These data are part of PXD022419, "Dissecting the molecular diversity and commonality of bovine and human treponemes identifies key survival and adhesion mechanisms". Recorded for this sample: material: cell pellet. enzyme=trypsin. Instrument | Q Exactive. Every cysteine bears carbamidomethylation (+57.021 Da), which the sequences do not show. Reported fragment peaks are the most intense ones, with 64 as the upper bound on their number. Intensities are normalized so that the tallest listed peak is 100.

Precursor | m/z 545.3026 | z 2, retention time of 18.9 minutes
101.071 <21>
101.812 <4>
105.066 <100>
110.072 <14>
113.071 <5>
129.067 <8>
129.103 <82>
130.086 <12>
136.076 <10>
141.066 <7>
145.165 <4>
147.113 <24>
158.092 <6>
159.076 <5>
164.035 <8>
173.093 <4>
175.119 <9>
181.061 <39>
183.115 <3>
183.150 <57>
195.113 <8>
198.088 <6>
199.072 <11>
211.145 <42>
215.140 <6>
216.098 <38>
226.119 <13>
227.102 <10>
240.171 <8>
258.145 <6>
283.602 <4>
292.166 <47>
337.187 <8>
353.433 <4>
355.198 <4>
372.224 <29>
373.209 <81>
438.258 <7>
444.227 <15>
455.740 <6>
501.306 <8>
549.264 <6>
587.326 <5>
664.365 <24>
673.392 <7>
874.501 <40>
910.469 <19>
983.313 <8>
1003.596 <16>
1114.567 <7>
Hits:
- SQPIYKPEK [near certain]
Modifications: none; Formula: C50H80N12O15; Precursor mass error: +3.7 ppm; Explained intensity: 40%; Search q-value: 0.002
Annotation: y1-H2O = 129.103 | y3 = 373.209 | y7 = 874.501 | b2 = 216.098 | y5 = 664.365 | y1 = 147.113 | immonium Q = 101.071 | y1-NH3 = 130.086 | b2-NH3 = 199.072 | immonium Y = 136.076 | y4 = 501.306 | y2-H2O = 258.145 | b2-H2O = 198.088 | y3-H2O = 355.198